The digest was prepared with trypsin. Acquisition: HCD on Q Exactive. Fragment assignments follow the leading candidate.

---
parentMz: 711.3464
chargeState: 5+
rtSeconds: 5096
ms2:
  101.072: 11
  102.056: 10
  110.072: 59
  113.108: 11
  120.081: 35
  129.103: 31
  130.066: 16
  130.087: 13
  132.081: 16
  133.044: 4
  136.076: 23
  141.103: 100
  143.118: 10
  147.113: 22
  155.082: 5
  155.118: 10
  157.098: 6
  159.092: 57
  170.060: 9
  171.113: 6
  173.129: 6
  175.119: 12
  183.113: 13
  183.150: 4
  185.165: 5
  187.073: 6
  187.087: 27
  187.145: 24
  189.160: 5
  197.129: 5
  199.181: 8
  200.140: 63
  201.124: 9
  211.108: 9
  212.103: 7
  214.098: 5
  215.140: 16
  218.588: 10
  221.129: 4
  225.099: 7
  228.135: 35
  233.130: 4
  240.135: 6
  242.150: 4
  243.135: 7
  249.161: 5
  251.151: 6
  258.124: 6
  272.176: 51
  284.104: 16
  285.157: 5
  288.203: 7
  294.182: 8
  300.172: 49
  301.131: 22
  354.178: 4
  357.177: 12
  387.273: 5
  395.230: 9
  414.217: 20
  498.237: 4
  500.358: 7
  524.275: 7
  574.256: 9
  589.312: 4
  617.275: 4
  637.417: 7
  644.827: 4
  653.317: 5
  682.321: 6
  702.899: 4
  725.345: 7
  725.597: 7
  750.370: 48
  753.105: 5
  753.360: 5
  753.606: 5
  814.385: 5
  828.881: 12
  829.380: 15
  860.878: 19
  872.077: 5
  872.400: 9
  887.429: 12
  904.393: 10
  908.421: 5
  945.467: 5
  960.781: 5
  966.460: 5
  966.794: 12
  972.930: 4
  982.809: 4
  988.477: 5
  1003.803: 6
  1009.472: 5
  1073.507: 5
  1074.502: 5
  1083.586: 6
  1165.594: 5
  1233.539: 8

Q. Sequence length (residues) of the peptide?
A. It has 30 residues.

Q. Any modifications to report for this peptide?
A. Affirmative: oxidation on M19 and carbamidomethylation on C22.

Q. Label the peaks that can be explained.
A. 147.113 -> y1 +K | 294.182 -> y2 +F | 395.230 -> y3 +T | 524.275 -> y4 +E | 653.317 -> y5 +E | 750.370 -> y6 +P | 887.429 -> y7 +H | 1073.507 -> y8 +W | 1233.539 -> y9 +C[Carbamidomethyl] | 617.275 -> y9^2 | 860.878 -> y14^2 | 574.256 -> y14^3 | 904.393 -> y15^2 +S | 972.930 -> y16^2 +H | 814.385 -> y20^3 | 966.460 -> y25^3 | 1009.472 -> y26^3 +E | 300.172 -> b2 +IW | 414.217 -> b3 +N | 129.103 -> y1-18 | 130.087 -> y1-17 | 828.881 -> y14-64^2 | 872.400 -> y15-64^2 | 272.176 -> a2 | 285.157 -> internal-GVQ | 357.177 -> internal-NLE | 101.072 -> immonium Q | 102.056 -> immonium E | 110.072 -> immonium H | 120.081 -> immonium F | 133.044 -> immonium C(cam) | 159.092 -> immonium W | 829.380 -> y14-64^2 iso1 | 966.794 -> y25^3 iso1 | 1074.502 -> y8 iso1

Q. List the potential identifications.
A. IWNLEGVQTAHFVLHSPGM[Oxidation]SVC[Carbamidomethyl]WHPEETFK [99%]

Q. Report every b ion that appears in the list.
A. b2 and b3.

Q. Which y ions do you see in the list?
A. y1, y2, y3, y4, y5, y6, y7, y8, y9, y14, y15, y16, y20, y25 and y26.

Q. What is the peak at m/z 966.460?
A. m/z 966.460 is identified as y25^3, representing the last 25 residues (GVQTAHFVLHSPGMSVCWHPEETFK), charge 3+.